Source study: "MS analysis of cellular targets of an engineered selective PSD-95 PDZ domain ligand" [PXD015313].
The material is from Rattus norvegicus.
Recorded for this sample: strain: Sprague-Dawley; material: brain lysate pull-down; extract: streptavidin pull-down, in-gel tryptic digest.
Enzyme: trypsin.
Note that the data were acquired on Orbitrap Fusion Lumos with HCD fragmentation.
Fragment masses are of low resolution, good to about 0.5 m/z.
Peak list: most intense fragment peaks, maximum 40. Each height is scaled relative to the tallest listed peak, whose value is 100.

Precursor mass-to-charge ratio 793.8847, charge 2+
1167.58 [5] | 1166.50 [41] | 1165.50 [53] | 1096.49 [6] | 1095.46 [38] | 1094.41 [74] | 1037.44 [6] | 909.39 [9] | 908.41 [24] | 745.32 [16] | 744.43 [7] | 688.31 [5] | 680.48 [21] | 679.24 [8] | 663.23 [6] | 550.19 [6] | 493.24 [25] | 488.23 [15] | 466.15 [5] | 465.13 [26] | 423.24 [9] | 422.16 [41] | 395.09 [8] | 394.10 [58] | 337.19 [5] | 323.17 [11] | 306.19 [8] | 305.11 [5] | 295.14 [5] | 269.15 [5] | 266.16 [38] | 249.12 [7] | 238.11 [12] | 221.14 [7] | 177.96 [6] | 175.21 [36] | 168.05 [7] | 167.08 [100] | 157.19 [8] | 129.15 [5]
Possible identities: {"VGGHAAE(+57.02)YGAEALER": "fairly confident"}
Modifications: carbamidomethylation on E7
Formula: C67H103N21O24
Error: +4.0 ppm
Explained intensity: 65%
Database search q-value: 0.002
From protein: Hemoglobin subunit alpha (HBA, P01966)
Order not fixed by the main ion series: G2-A5, A10-E11, A12-E14
Peaks accounted for: 175.21 = y1, 488.23 = y4, 688.31 = y6, 745.32 = y7, 908.41 = y8, 1094.41 = y9, 1165.50 = y10, 744.43 = y14^2, 422.16 = b5, 493.24 = b6, 679.24 = b7, 550.19 = b11^2, 129.15 = a2, 323.17 = a4, 394.10 = a5, 465.13 = a6, 423.24 = b5 M+1, 909.39 = y8 M+1, 1095.46 = y9 M+1, 1166.50 = y10 M+1